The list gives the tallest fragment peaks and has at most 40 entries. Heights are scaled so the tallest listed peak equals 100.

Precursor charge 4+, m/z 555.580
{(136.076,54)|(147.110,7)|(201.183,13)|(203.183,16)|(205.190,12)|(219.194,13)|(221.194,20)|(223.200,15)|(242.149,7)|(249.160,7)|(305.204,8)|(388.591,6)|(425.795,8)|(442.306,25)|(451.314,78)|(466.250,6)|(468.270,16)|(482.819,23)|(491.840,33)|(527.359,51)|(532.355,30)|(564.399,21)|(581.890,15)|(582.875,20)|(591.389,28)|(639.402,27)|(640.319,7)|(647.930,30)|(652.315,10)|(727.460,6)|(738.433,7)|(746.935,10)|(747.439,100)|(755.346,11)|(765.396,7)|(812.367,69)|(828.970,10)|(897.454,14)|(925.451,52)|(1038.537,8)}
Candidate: (itraq8)-YGDDGILQAVK(itraq8)K(itraq8)
Estimated confidence: 99%
PTMs: an iTRAQ 8-plex tag on the N-terminus, an iTRAQ 8-plex tag on K11 and an iTRAQ 8-plex tag on K12
Theoretical neutral mass: 2218.3089 Da
Share of listed intensity explained: 57%
Observed mass: 2218.291 Da
Order not fixed by the main ion series: G2-D3
Peak assignments:
451.314	y1
812.367	b5
136.076	imm(Y)
925.451	b6
527.359	y4++
491.840	y3++
647.930	y6++
591.389	y5++
442.306	y2++
582.875	y5-NH3++
468.270	b1
897.454	a6
755.346	b4
305.204	tag ion
1038.537	b7
640.319	b3
242.149	int. LQ

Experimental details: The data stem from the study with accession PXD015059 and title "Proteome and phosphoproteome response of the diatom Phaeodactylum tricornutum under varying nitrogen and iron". Organism(s): Phaeodactylum tricornutum. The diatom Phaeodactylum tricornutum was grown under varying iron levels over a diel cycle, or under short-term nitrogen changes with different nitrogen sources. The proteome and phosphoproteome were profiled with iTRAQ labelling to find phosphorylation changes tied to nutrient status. MS used: LTQ Orbitrap Velos.